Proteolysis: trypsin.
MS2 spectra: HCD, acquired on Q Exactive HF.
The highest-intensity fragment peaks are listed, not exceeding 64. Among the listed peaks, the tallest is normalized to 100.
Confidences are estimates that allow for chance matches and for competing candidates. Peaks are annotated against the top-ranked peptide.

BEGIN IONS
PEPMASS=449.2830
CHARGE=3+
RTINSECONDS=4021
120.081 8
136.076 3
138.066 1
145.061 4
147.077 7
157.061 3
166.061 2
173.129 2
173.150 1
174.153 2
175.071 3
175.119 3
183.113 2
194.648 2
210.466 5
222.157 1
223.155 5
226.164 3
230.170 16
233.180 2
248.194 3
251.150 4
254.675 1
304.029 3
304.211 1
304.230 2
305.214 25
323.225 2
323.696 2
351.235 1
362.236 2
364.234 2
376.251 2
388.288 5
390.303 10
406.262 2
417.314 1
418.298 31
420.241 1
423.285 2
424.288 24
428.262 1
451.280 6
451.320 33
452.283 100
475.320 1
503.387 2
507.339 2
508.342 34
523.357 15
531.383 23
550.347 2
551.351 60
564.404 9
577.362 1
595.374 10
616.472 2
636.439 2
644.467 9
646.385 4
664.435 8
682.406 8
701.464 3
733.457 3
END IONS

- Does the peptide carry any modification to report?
  Yes. The peptide carries the following: a TMTpro tag on the N-terminus and a TMTpro tag on K7.

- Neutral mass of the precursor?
  It comes to 1344.827 Da, via (m/z − 1.00728) × 3.

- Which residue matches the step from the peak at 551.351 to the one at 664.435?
  For a gap of 113.084, the match is leucine or isoleucine (L/I), with residue mass 113.084.

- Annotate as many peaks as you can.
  [(120.081, "immonium F"), (145.061, "SG internal"), (147.077, "SS-CO internal"), (157.061, "SS-H2O internal"), (175.071, "SS internal"), (226.164, "y1++"), (254.675, "y2++"), (305.214, "whole tag"), (424.288, "a1+"), (451.320, "y1+"), (452.283, "b1+"), (508.342, "y2+"), (523.357, "a2+"), (551.351, "b2+"), (577.362, "y3-H2O+"), (595.374, "y3+"), (636.439, "a3+"), (664.435, "b3+"), (682.406, "y4+"), (733.457, "b4-H2O+")]

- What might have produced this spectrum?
  (+304.21)-FVLSSGK(+304.21) - 0.99

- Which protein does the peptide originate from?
  Calreticulin (Calr, P18418), residues 49 to 55.

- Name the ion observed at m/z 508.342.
  The annotation at m/z 508.342 is y2+, which stands for the last 2 residues (GK), charge 1+.

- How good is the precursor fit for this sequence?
  m/z calculated: 449.2827. Resulting error: +0.7 ppm.